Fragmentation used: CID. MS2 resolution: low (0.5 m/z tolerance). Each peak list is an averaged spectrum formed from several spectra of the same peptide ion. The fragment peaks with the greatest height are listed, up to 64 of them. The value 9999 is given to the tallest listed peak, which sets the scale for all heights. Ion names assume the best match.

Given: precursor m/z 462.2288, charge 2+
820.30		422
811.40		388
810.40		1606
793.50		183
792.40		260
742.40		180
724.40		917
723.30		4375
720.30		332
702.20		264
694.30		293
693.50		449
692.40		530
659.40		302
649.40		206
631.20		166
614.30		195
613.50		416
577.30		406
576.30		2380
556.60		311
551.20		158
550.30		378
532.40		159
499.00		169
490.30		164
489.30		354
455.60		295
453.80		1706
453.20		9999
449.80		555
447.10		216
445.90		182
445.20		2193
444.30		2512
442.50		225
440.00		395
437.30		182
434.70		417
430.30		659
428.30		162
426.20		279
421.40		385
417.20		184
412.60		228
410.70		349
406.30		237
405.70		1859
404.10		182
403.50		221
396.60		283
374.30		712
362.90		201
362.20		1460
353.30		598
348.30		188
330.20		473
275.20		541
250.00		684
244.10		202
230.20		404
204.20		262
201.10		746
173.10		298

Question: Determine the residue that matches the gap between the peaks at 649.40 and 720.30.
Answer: The peaks are 70.90 apart, matching alanine (A) with residue mass 71.04.

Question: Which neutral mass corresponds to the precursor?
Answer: 922.443 Da, i.e. (m/z − 1.00728) × 2.

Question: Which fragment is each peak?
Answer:
- 204.20: y2 +GK
- 275.20: y3 +A
- 374.30: y4 +V
- 489.30: y5 +D
- 576.30: y6 +S
- 723.30: y7 +M[Oxidation]
- 362.20: y7^2
- 810.40: y8 +S
- 405.70: y8^2
- 201.10: b2 +LS
- 550.30: b5 +M[Oxidation]SD
- 649.40: b6 +V
- 720.30: b7 +A
- 792.40: y8-18
- 330.20: b3-18
- 417.20: b4-18
- 173.10: a2
- 453.20: precursor-18^2
- 551.20: b5 13C
- 577.30: y6 13C
- 724.40: y7 13C
- 811.40: y8 13C

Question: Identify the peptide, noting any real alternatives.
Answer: LSM[Oxidation]SDVAGK
Confidence: almost certain, 99%

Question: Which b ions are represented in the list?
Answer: b2, b5, b6 and b7.

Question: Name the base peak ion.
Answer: m/z 453.20 is precursor-18^2: the whole peptide after loss of water.

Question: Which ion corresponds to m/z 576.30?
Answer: The peak at m/z 576.30 belongs to y6, i.e. the last 6 residues (SDVAGK), charge 1+.

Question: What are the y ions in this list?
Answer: y2, y3, y4, y5, y6, y7 and y8.